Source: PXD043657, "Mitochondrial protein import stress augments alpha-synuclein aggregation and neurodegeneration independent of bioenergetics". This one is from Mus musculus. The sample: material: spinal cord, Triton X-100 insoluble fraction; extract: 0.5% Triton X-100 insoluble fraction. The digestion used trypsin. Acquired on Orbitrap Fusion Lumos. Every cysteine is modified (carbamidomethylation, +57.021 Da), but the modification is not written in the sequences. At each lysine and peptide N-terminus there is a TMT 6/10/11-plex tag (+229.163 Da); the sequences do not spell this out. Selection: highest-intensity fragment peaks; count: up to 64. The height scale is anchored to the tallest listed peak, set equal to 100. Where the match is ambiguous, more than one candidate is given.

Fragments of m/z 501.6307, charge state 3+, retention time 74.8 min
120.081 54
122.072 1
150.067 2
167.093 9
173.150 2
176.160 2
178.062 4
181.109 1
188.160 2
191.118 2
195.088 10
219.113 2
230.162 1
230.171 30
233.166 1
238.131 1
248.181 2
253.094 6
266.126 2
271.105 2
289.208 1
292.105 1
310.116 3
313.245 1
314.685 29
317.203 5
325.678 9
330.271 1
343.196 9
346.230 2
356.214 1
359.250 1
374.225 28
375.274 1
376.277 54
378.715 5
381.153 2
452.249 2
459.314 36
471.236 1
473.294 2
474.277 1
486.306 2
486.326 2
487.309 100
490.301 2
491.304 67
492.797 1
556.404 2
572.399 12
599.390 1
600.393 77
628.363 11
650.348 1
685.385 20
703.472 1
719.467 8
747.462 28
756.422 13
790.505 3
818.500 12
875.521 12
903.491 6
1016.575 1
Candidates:
1) SGIIFAGHDK (99%)
Mods: only the fixed ones
Elemental formula: C63[13C]8H113N15[15N]2O18
Calculated mass: 1501.8659 Da
Intensity explained: 93%
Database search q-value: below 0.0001
Protein match: Limbic system-associated membrane protein (Lsamp, Q8BLK3)
Order not shown by the fragments: none
Matched peaks: 376.28 [y1]; 491.30 [y2]; 628.36 [y3]; 314.69 [y3(2+)]; 685.39 [y4]; 343.20 [y4(2+)]; 756.42 [y5]; 378.72 [y5(2+)]; 903.49 [y6]; 452.25 [y6(2+)]; 1016.58 [y7]; 317.20 [b1]; 374.23 [b2]; 487.31 [b3]; 600.39 [b4]; 747.46 [b5]; 818.50 [b6]; 875.52 [b7]; 359.25 [y1-NH3]; 473.29 [y2-H2O]; 474.28 [y2-NH3]; 356.21 [b2-H2O]; 289.21 [a1]; 346.23 [a2]; 459.31 [a3]; 572.40 [a4]; 719.47 [a5]; 790.51 [a6]; 167.09 [GH-CO internal]; 191.12 [FA-CO internal]; 195.09 [GH internal]; 219.11 [FA internal]; 253.09 [HD internal]; 266.13 [AGH internal]; 310.12 [GHD internal]; 381.15 [AGHD internal]; 120.08 [Imm-F]; 230.17 [whole tag]